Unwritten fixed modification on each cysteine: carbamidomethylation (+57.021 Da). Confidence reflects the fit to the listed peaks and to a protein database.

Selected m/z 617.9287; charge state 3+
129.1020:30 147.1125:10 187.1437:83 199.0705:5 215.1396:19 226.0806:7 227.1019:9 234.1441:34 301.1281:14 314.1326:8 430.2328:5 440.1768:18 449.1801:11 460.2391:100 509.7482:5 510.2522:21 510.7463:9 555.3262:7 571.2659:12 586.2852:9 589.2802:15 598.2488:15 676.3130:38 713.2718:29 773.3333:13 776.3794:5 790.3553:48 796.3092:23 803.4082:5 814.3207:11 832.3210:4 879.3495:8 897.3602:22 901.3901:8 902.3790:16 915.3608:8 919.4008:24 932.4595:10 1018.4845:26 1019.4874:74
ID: EGDDKADTTENSEPESK, probability 0.99
Modifications: none | Calculated monoisotopic mass: 1850.7654 Da | Precursor mass error: -0.6 ppm | Intensity explained: 52% | Bond coverage: 7 of 16 | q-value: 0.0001 | Measured neutral mass: 1850.764 Da | Residues whose order the peaks leave open: E1-T9, P14-E15
Peak labels:
460.2391,y4
790.3553,y7
676.3130,y6
234.1441,y2
129.1020,y1-H2O
713.2718,b7-H2O
919.4008,y8
902.3790,y8-NH3
589.2802,y5
598.2488,b6-H2O
773.3333,y7-NH3
571.2659,y5-H2O
814.3207,b8-H2O
147.1125,y1
227.1019,internal-EP
314.1326,internal-SEP
901.3901,y8-H2O
915.3608,b9-H2O

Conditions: Organism(s): Nasonia vitripennis. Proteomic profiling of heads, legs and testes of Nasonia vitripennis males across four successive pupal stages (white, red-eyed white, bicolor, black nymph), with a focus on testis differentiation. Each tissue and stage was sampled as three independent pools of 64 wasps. The peptides come from proteins digested with trypsin. The peptides were measured on Q Exactive HF.